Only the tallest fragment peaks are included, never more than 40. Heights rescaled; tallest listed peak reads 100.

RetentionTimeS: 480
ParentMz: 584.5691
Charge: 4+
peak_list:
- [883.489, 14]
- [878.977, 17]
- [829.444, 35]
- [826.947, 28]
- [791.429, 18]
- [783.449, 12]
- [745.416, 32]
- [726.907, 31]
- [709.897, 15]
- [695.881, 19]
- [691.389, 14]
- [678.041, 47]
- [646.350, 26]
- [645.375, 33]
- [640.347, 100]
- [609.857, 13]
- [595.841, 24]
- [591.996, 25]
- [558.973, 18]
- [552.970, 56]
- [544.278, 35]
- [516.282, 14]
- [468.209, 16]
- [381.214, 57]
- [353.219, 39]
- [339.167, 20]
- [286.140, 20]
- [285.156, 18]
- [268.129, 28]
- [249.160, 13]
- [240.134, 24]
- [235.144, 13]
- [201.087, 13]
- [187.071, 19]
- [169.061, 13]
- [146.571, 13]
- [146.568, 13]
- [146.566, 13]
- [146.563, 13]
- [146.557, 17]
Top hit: no confident match
Observed mass: 2334.247 Da

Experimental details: The digestion used trypsin. Tandem mass spectra were obtained by HCD.